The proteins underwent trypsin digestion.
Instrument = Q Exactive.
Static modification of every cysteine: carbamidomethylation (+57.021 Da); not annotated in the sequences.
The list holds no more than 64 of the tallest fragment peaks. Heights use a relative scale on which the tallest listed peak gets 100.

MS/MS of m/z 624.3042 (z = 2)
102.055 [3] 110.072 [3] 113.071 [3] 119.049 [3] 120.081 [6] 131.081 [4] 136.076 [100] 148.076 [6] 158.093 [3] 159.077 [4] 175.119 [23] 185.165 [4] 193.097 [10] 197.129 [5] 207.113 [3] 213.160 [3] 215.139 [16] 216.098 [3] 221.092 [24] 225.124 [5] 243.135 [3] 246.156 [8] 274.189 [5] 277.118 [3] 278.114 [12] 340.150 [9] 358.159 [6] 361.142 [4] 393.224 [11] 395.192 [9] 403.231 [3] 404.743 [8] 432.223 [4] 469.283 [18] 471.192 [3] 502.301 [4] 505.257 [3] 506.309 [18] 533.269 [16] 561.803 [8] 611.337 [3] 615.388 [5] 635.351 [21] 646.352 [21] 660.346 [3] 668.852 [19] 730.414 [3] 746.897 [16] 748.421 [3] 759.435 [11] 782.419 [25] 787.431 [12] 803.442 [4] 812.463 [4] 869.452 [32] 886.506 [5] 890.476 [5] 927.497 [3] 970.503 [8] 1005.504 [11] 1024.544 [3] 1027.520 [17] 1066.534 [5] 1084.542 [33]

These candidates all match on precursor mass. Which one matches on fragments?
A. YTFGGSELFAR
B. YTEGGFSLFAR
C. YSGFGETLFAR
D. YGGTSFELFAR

Pick D, YGGTSFELFAR.

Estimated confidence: 0.99
Peak labels: 175.119 (y1) | 246.156 (y2) | 393.224 (y3) | 506.309 (y4) | 635.351 (y5) | 782.419 (y6) | 869.452 (y7) | 970.503 (y8) | 1027.520 (y9) | 1084.542 (y10) | 221.092 (b2) | 278.114 (b3) | 158.093 (y1-NH3) | 505.257 (y9-H2O^2) | 1066.534 (y10-H2O) | 193.097 (a2) | 131.081 (internal-GT-CO) | 159.077 (internal-GT) | 215.139 (internal-EL-CO) | 216.098 (internal-GGT) | 225.124 (internal-EL-H2O) | 243.135 (internal-EL) | 277.118 (internal-FE) | 102.055 (Imm-E) | 120.081 (Imm-F) | 136.076 (Imm-Y)